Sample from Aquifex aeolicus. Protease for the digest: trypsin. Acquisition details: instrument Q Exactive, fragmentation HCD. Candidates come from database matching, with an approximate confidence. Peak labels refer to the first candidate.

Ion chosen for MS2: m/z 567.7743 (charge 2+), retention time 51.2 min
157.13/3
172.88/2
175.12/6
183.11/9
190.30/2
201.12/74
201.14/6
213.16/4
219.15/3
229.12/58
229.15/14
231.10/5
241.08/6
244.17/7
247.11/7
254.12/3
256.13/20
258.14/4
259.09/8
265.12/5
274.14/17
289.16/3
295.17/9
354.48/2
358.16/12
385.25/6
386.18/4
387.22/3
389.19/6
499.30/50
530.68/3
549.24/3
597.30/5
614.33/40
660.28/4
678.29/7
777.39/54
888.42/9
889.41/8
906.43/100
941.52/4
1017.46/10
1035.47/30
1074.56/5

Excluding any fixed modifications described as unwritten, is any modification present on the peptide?
None.

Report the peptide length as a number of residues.
9 amino acid residues.

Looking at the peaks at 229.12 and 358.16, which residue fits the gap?
A difference of 129.04 is observed; it matches glutamate (E), residue mass 129.04.

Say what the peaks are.
a2 201.12 | b2 229.12 | y2 229.15 | int EE-CO 231.10 | int EE-H2O 241.08 | int EE 259.09 | b3 358.16 | y3 385.25 | int DNR 386.18 | y6²⁺ 389.19 | y4 499.30 | int YDNR 549.24 | y5-NH3 597.30 | y5 614.33 | y6 777.39 | y7-H2O 888.42 | y7-NH3 889.41 | y7 906.43 | y8-H2O 1017.46 | y8 1035.47

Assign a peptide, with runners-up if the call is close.
VEEYDNRPL
Est. probability: 0.99

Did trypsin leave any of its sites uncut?
No site was missed.